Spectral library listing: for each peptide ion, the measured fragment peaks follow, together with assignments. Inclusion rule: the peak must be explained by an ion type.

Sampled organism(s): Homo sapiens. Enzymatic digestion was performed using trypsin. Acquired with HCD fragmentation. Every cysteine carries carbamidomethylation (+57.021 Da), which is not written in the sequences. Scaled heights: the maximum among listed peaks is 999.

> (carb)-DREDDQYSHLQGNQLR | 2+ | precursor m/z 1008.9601
175.119 112 y1
401.179 17 RED internal
444.183 18 b3
516.205 36 REDD internal
542.184 67 b4-NH3
559.210 65 b4
587.326 44 y5
657.211 179 b5-NH3
674.237 116 b5
715.383 49 y6
828.469 45 y7
929.943 127 y15++
965.531 46 y8
999.954 29 parent-H2O++
1000.446 999 parent-NH3++
1035.367 19 b8-NH3
1052.558 59 y9
1215.621 31 y10
1326.656 36 y11-NH3
1343.680 202 y11
1458.708 95 y12
Assignment confidence: 0.99